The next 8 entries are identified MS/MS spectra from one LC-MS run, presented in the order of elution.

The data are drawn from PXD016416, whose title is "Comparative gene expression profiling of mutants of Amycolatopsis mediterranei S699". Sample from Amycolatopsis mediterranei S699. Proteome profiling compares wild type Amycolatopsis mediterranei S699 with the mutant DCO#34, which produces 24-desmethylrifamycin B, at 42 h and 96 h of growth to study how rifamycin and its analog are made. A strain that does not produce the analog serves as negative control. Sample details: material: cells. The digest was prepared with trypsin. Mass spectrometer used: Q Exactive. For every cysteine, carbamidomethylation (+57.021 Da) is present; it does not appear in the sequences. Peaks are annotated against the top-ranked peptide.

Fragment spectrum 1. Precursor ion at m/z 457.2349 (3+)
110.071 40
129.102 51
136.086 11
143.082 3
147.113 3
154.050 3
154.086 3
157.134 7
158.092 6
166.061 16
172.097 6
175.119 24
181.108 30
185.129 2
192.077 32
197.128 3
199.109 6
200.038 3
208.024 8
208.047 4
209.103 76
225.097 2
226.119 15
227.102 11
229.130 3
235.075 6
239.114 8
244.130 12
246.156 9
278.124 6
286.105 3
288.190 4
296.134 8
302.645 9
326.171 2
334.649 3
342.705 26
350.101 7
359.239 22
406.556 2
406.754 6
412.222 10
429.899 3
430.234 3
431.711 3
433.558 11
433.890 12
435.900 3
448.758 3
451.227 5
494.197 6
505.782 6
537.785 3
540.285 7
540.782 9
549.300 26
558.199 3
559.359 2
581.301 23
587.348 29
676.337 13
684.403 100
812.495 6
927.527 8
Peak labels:
175.12: y1
246.16: y2
359.24: y3
587.35: y5
684.40: y6
342.71: y6 2+
812.50: y7
406.75: y7 2+
927.53: y8
537.79: y9 2+
581.30: y10 2+
433.56: y11 3+
209.10: b2
296.13: b3
558.20: b5
158.09: y1-NH3
229.13: y2-NH3
505.78: y9-CH4SO 2+
549.30: y10-CH4SO 2+
278.12: b3-H2O
494.20: b5-CH4SO
334.65: b6-H2O 2+
181.11: a2
435.90: prec-CH4SO 3+
451.23: prec-H2O 3+
157.13: int IA-CO
185.13: int IA
199.11: int PE-CO
225.10: int HS
227.10: int PE
235.08: int SM[+15.9949]
244.13: int DK
326.17: int PEV
350.10: int SM[+15.9949]D
110.07: H immonium
433.89: y11 3+ isotope
Best candidate: AHSM[+15.9949]DKPEVIAR (prob. 99%)
Modifications: oxidation on M4
Backbone bonds with an ion: 10 of 11
Neutral mass: 1368.683 Da

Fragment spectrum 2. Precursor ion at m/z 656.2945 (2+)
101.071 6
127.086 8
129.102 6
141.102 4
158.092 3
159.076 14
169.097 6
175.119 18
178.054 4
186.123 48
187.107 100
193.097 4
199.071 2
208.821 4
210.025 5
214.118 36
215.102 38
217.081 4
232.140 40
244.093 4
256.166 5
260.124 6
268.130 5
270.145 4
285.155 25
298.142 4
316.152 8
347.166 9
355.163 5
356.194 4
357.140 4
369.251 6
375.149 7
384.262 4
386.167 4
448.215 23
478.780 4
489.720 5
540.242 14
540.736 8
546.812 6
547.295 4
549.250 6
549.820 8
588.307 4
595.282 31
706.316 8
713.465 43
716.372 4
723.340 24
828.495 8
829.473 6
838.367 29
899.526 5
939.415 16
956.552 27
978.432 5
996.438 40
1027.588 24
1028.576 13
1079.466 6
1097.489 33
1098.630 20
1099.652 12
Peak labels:
175.12: y1
232.14: y2
347.17: y3
448.22: y4
595.28: y5
723.34: y6
838.37: y7
939.42: y8
996.44: y9
1097.49: y10
549.25: y10 2+
215.10: b2
316.15: b3
158.09: y1-NH3
706.32: y6-NH3
978.43: y9-H2O
489.72: y9-H2O 2+
1079.47: y10-H2O
540.24: y10-H2O 2+
540.74: y10-NH3 2+
298.14: b3-H2O
355.16: b4-H2O
187.11: a2
159.08: int TG
199.07: int TD-H2O
217.08: int TD
244.09: int DQ
260.12: int TGT
375.15: int TGTD
101.07: Q immonium
Best candidate: DVTGTDQFTDGR (prob. 99%)
Modifications: none
Backbone bonds with an ion: 10 of 11
Neutral mass: 1310.574 Da
Further peaks fit a co-eluting peptide: NVAAGADPISLKR [z=2] - b2 214.12, b3 285.16, b4 356.19, y6 713.47, y7 828.50, y8 899.53, y9 956.55, y10 1027.59, y11 1098.63

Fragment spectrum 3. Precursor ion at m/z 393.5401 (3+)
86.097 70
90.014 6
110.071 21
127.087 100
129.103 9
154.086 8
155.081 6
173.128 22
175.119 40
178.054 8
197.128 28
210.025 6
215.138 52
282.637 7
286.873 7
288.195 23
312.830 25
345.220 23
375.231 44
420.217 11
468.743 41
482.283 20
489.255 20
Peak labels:
175.12: y1
345.22: y3
482.28: y4
420.22: y7 2+
468.74: y8 2+
312.83: y8 3+
215.14: a2
127.09: int PG-CO
155.08: int PG
86.10: L/I immonium
110.07: H immonium
Best candidate: EIPGNWHGLR (prob. 99%)
Modifications: none
Backbone bonds with an ion: 5 of 9
Neutral mass: 1177.598 Da

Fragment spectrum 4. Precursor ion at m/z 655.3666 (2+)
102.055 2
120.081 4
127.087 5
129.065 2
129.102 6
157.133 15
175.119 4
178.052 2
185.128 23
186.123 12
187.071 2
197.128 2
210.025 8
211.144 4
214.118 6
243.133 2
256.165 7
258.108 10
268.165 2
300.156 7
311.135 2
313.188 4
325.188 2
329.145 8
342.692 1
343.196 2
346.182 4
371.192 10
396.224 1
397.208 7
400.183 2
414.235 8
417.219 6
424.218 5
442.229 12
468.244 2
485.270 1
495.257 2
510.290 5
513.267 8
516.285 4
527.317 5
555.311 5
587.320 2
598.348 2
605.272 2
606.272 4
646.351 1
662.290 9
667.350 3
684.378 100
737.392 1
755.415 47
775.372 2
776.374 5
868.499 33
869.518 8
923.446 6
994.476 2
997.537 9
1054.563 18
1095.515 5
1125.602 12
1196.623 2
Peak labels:
175.12: y1
346.18: y3
417.22: y4
516.29: y5
587.32: y6
684.38: y7
342.69: y7 2+
755.42: y8
868.50: y9
997.54: y10
1054.56: y11
1125.60: y12
185.13: b2
256.17: b3
313.19: b4
442.23: b5
555.31: b6
667.35: y7-NH3
424.22: b5-H2O
157.13: a2
414.24: a5
527.32: a6
129.07: int AG
187.07: int GE
243.13: int EL
258.11: int AGE
268.17: int PAV
300.16: int GEL
329.15: int AAGE
371.19: int AGEL
396.22: int PAVAG
102.06: E immonium
Best candidate: LAAGELAPAVAGNR (prob. 99%)
Modifications: none
Backbone bonds with an ion: 11 of 13
Neutral mass: 1308.719 Da

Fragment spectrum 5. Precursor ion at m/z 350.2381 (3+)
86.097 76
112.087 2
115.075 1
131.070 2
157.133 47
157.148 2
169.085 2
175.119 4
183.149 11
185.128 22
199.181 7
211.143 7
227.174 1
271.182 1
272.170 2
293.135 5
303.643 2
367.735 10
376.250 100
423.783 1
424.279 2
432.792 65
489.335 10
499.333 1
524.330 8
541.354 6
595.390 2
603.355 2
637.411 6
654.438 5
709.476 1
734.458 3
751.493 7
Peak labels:
175.12: y1
272.17: y2
541.35: y4
271.18: y4 2+
654.44: y5
751.49: y6
376.25: y6 2+
432.79: y7 2+
489.34: y8 2+
185.13: b2
524.33: y4-NH3
637.41: y5-NH3
367.74: y6-NH3 2+
424.28: y7-NH3 2+
157.13: a2
183.15: int LP-CO
199.18: int LL-CO
211.14: int LP
227.17: int LL
86.10: L/I immonium
112.09: R-NH3 immonium
Best candidate: ALLPLLRPR (prob. 99%)
Modifications: none
Backbone bonds with an ion: 7 of 8
Neutral mass: 1047.692 Da

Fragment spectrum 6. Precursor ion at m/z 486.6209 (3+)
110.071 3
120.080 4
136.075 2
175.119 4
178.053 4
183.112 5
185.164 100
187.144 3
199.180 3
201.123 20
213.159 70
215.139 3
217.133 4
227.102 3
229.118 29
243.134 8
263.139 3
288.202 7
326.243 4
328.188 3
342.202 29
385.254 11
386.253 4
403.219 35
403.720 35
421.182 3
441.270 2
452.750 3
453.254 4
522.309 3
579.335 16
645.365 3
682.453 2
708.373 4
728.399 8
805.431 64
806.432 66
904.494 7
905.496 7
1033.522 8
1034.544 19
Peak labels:
175.12: y1
288.20: y2
385.25: y3
522.31: y4
579.34: y5
708.37: y6
805.43: y7
403.22: y7 2+
904.49: y8
452.75: y8 2+
213.16: b2
326.24: b3
185.16: a2
201.12: int VE-CO
227.10: int PE
229.12: int VE
328.19: int VEV
342.20: int LVE
421.18: int PEGH
441.27: int VLVE
110.07: H immonium
403.72: y7 2+ isotope
806.43: y7 isotope
905.50: y8 isotope
Best candidate: IVLVEVPEGHPIR (prob. 99%)
Modifications: none
Backbone bonds with an ion: 10 of 12
Neutral mass: 1456.841 Da

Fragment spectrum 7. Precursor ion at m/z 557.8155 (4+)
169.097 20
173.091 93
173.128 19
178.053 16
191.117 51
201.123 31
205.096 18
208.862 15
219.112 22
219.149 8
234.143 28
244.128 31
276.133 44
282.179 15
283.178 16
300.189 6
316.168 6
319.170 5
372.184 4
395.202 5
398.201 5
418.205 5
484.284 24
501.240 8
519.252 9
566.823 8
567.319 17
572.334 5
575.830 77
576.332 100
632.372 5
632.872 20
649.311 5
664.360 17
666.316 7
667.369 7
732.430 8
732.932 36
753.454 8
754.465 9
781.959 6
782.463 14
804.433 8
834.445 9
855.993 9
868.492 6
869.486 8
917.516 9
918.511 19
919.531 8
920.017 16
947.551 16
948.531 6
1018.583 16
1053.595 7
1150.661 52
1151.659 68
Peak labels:
234.14: y2
484.28: y4
753.45: y7
868.49: y8
1053.60: y10
1150.66: y11
575.83: y11 2+
632.37: y12 2+
732.43: y14 2+
781.96: y15 2+
919.53: y18 2+
173.09: b2
244.13: b3
519.25: b6
666.32: b7
283.18: y5-H2O 2+
566.82: y11-H2O 2+
567.32: y11-NH3 2+
501.24: b6-H2O
276.13: int AFG
282.18: int VSL-H2O
300.19: int VSL
398.20: int PGKD
576.33: y11 2+ isotope
1151.66: y11 isotope
Best candidate: TAAFGAFVSLLPGKDGLVHISK (prob. 99%)
Modifications: none
Backbone bonds with an ion: 13 of 21
Neutral mass: 2227.233 Da

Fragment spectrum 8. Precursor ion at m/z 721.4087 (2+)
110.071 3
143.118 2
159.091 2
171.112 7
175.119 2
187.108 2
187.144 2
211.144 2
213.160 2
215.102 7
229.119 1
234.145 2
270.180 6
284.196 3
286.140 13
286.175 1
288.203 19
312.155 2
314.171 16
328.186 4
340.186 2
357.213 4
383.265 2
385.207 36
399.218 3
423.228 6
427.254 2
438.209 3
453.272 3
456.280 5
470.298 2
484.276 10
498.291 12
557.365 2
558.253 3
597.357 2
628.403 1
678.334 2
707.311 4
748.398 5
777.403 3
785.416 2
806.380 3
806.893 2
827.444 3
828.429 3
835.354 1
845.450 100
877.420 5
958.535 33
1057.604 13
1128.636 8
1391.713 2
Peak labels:
175.12: y1
288.20: y2
748.40: y6
845.45: y7
423.23: y7 2+
958.54: y8
1057.60: y9
1128.64: y10
215.10: b2
314.17: b3
385.21: b4
484.28: b5
597.36: b6
827.44: y7-H2O
828.43: y7-NH3
187.11: a2
286.18: a3
357.21: a4
456.28: a5
143.12: int VA-CO
171.11: int VA
211.14: int LP
213.16: int VL
229.12: int DI
270.18: int VAV
284.20: int AVL
286.14: int DVA
383.27: int VAVL
558.25: int PPFTD
Best candidate: VDVAVLPPFTDIR (prob. 99%)
Modifications: none
Backbone bonds with an ion: 8 of 12
Neutral mass: 1440.803 Da